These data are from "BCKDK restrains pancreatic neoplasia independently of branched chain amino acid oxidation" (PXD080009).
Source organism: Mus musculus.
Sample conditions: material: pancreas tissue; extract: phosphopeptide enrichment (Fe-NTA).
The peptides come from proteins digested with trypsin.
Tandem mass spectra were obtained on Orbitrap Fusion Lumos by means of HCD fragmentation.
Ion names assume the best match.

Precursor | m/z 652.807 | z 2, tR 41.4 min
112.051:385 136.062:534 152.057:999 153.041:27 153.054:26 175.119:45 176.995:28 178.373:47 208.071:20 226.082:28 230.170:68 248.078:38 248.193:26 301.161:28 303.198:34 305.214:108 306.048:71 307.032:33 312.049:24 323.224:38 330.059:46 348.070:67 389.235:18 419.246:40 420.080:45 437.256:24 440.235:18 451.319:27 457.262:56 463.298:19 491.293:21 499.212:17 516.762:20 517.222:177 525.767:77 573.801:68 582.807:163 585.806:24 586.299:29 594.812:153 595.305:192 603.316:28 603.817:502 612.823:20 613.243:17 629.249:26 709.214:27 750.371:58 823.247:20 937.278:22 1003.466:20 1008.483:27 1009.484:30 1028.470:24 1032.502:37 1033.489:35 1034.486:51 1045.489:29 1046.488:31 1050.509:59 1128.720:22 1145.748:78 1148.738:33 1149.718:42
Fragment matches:
* 175.119 = y1 +R
* 491.293 = b1 +(tmtpro)-W
* 750.371 = b4 +GSD
* 301.161 = y3-H3PO4
* 457.262 = y4-H3PO4
* 1032.502 = b7-H3PO4
* 516.762 = b7-H3PO4++
* 463.298 = a1
* 603.817 = precursor-H3PO4++
* 305.214 = intact tag
Sequence: (tmtpro)-WGSDRGS(ph)R, 98%
Modifications: a TMTpro tag on the N-terminus and phosphorylation on S7; Formula: C45[13C]7H83N16[15N]2O19P; From protein: Acyl-CoA-binding domain-containing protein 5 (Acbd5, Q5XG73); Precursor neutral mass: 1303.599 Da; Order not shown by the fragments: G2-D4, R5-S7